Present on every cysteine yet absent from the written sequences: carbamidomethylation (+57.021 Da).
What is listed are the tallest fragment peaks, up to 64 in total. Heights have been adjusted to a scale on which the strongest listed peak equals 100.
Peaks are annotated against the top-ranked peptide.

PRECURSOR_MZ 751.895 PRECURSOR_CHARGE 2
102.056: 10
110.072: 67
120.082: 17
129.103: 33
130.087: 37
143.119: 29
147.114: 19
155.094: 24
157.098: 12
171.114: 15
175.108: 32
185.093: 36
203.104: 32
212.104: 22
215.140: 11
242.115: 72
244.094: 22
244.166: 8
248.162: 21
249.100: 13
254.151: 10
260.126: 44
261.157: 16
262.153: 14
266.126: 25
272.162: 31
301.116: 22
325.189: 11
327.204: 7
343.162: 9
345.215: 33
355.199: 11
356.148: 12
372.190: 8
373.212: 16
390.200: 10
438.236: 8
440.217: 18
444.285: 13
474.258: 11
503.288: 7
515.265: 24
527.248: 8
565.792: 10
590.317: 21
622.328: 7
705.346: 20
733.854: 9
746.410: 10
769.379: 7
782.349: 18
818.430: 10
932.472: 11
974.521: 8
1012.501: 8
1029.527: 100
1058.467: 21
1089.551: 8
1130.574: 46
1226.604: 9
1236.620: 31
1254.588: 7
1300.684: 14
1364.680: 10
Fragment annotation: 1029.527 [y9], 242.115 [b3-18], 1130.574 [y10], 260.126 [b3], 130.087 [y1-17], 185.093 [b2-18], 129.103 [y1-18], 345.215 [a4], 175.108 [a2], 203.104 [b2], 272.162 [int. TGI], 143.119 [int. GI-28], 515.265 [y9^2], 244.094 [int. EN], 212.104 [int. PN], 590.317 [y5], 705.346 [y6], 147.114 [y1], 440.217 [int. PNLD], 261.157 [y2], 373.212 [b4], 171.114 [int. GI], 1300.684 [y12], 474.258 [b5], 215.140 [int. IT], 932.472 [y8], 325.189 [int. PNL], 355.199 [b4-18], 254.151 [int. TGI-18], 565.792 [y10^2], 818.430 [y7], 390.200 [y3], 102.056 [imm(E)], 343.162 [int. NLD], 1012.501 [y9-17], 372.190 [y3-18], 527.248 [int. PNLDS], 503.288 [y4], 622.328 [y11^2]
ID: TTGITPNLDSIENK (very strong)
Molecular formula: C63H107N17O25 | Explained intensity: 69% | Cleavages seen: 12 of 13 | Protein: DUF1748-domain-containing protein (CAALFM_C302270WA, A0A1D8PJE5) | Protein positions: 28-41 | Organism: Candida albicans
Another precursor seems to contribute: HQFDEVLLEESR (2+, m/z 751.37): 262.153 [y2], 266.126 [b2], 746.410 [y6], 974.521 [y8], 1089.551 [y9], 1236.620 [y10], 1364.680 [y11]

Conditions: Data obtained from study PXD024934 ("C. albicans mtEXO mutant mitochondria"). The sample derives from Candida albicans. Sample conditions: material: isolated mitochondria; extract: FASP trypsin digest. Cleaved with trypsin. Fragment spectra were generated by HCD and measured on LTQ Orbitrap Elite.